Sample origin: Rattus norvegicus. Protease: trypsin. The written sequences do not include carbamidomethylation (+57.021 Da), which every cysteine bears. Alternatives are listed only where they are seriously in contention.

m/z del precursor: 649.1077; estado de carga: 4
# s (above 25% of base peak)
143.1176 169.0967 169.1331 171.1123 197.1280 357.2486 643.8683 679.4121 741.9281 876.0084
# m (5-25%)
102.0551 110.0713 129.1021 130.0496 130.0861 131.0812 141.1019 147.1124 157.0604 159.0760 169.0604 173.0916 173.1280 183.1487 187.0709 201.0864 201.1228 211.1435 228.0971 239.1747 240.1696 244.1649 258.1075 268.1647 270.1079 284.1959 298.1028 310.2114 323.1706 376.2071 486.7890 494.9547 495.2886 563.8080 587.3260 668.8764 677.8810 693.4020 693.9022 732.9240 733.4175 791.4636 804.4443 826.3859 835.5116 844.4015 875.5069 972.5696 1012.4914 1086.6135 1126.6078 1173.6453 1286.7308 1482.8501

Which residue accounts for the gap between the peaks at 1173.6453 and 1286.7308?
gap=113.0855; residue=leucine or isoleucine (L/I); residue mass=113.0841

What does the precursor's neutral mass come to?
The value is 2592.402 Da, the product of (m/z − 1.00728) and 4.

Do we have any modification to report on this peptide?
No, none.

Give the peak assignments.
102.0551  immonium E
110.0713  immonium H
129.1021  y1-H2O
130.0861  y1-NH3
131.0812  internal SA-CO
141.1019  internal PA-CO
143.1176  a2
147.1124  y1
159.0760  internal SA
169.0604  internal EG-H2O
169.0967  internal PA
169.1331  internal VP-CO
171.1123  b2
173.0916  internal AE-CO
173.1280  internal LS-CO
183.1487  internal PL-CO
187.0709  internal EG
197.1280  internal VP
201.0864  internal AE
201.1228  internal LS
211.1435  internal PL
258.1075  internal AEG
268.1647  internal PAV
284.1959  b3
310.2114  internal PVL
323.1706  internal PPQ
357.2486  y3
486.7890  y8++
494.9547  y13+++
495.2886  y13+++ M+1
587.3260  y10++
643.8683  y11++
679.4121  y6
693.4020  y12++
693.9022  y12++ M+1
732.9240  y13-H2O++
733.4175  y13-NH3++
741.9281  y13++
791.4636  y14++
826.3859  b9-H2O
835.5116  y7
844.4015  b9
875.5069  y16++
876.0084  y16++ M+1
972.5696  y8
1012.4914  b11
1086.6135  y9
1173.6453  y10
1286.7308  y11
1482.8501  y13

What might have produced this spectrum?
1. GLLSSAEGEPAVPVLSNHRPPQPLK: high, 99%

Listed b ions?
b2, b3, b9 and b11.

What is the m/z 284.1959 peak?
The identity of the m/z 284.1959 peak is b3: the first 3 residues (GLL), charge 1+.

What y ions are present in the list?
y1, y3, y6, y7, y8, y9, y10, y11, y12, y13, y14 and y16.

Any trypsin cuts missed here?
None.